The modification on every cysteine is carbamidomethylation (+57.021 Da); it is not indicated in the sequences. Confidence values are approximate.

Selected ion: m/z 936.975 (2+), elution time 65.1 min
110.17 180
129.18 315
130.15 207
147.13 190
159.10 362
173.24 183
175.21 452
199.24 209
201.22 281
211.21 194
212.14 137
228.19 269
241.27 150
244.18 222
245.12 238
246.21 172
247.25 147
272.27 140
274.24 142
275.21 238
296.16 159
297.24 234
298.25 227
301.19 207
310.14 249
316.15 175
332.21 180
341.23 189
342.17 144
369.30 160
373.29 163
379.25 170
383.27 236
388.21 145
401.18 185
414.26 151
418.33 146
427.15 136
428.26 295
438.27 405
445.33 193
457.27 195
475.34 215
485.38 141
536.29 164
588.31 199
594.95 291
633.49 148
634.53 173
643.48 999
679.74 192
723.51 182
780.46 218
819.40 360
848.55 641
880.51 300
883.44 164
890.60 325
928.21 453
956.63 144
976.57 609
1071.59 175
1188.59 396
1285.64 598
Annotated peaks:
175.21  y(1) +R
379.25  y(3) +GF
848.55  y(7)
976.57  y(8) +K
1188.59  y(10) +PD
594.95  y(10)++
1285.64  y(11) +P
643.48  y(11)++
723.51  y(12)++ +C
780.46  y(13)++ +N
880.51  y(15)++ +SL
201.22  b(2) +LS
428.26  b(4) +LN
588.31  b(5) +C
296.16  b(3)-H2O
173.24  a(2)
928.21  prec-H2O++
Best match: LSLNCPPDKPLQMGFR
Conf.: 99%
PTMs: only the fixed ones; Formula: C82H133N23O23S2; Share of listed intensity explained: 41%; Cleavages seen: 10 of 15; Measured neutral mass: 1871.935 Da; Order taken from the database: P7-D8, P10-M13, G14-F15

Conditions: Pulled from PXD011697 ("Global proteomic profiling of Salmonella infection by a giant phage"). Sample source (organism): Salmonella phage SPN3US. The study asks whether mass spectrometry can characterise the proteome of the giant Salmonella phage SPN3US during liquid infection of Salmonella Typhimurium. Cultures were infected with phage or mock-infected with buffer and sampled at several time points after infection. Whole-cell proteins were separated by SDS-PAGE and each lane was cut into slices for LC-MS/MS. Conditions of this sample: material: cells; medium: M9CA medium with glucose. Protease: trypsin. Instrument = Orbitrap Fusion Lumos. Low-resolution MS/MS; allow 0.5 m/z on fragment masses.